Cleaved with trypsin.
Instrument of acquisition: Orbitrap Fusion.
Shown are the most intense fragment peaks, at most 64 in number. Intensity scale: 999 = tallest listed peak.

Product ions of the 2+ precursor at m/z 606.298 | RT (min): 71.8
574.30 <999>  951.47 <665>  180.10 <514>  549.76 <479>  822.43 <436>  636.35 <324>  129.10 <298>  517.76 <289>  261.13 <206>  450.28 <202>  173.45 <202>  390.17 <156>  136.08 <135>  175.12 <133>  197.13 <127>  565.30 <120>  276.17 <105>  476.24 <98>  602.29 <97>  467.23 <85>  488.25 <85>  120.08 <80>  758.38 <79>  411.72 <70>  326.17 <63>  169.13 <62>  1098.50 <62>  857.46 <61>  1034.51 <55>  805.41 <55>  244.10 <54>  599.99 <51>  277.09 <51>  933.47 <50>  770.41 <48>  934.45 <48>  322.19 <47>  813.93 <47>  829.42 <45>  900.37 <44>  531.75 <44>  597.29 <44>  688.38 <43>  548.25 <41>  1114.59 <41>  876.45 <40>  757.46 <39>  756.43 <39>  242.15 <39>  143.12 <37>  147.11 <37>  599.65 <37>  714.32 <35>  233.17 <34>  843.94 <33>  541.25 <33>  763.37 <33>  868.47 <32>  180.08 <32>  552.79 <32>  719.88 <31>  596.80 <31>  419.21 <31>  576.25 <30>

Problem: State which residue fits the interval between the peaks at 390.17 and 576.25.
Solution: A residue mass of 186.08, that of tryptophan (W), matches the observed gap of 186.08.

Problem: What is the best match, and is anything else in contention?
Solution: IM[Oxidation]EWADKFR [confident]

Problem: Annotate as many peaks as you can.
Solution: F immonium (120.08) | y1+ (175.12) | b2-CH4SO+ (197.13) | b2+ (261.13) | internal M[Oxidation]E (277.09) | y2+ (322.19) | b3-CH4SO+ (326.17) | b3+ (390.17) | y6++ (411.72) | y3+ (450.28) | y7-H2O++ (467.23) | y7++ (476.24) | y8-CH4SO++ (517.76) | a4+ (548.25) | y8++ (549.76) | y4+ (565.30) | precursor-CH4SO++ (574.30) | b4+ (576.25) | precursor-H2O++ (597.29) | y5+ (636.35) | y6-NH3+ (805.41) | y6+ (822.43) | y7-H2O+ (933.47) | y7+ (951.47) | y8+ (1098.50)

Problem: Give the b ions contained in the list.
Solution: b2, b3 and b4.

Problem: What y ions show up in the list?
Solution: y1, y2, y3, y4, y5, y6, y7 and y8.

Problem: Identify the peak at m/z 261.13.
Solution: m/z: 261.13 | Ion: b2+ | Description: the first 2 residues (IM), charge 1+